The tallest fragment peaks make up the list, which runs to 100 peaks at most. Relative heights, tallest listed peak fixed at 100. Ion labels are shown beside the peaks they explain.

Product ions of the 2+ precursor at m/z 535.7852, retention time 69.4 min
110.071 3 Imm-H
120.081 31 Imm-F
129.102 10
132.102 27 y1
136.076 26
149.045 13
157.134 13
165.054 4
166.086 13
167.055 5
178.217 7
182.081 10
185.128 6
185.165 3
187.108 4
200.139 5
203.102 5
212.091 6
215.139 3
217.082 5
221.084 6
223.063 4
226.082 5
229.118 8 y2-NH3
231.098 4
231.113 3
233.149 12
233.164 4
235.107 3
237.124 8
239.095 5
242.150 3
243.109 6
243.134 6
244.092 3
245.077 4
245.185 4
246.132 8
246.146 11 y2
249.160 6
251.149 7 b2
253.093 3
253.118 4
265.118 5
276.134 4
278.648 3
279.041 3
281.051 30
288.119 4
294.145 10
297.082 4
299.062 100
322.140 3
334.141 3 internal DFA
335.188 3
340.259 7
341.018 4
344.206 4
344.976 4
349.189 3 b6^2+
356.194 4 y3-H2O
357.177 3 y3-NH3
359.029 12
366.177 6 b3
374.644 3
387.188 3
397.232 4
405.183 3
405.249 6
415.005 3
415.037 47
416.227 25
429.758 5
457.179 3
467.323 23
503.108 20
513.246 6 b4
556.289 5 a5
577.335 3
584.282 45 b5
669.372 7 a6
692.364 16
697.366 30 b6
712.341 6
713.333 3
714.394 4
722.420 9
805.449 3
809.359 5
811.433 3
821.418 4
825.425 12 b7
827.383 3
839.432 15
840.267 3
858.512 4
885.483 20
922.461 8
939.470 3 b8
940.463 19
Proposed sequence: LHDFALQNL (confidence 99%)
Modifications: none
Formula: C49H75N13O14
Precursor error: +0.2 ppm
Share of listed intensity explained: 23%
Bond coverage: 7 of 8
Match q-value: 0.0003
Protein match: HEAT repeat-containing protein 5A (HEATR5A, Q86XA9)
Protein positions: 1970-1978
Taxon: Homo sapiens
Stretches of unproven order: L1-H2

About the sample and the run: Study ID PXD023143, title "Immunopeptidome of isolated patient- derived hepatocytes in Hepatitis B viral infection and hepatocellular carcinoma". Sample source (organism): Homo sapiens. Sample preparation did not include digestion with a protease. Instrument: Orbitrap Fusion Lumos (fragmentation by HCD).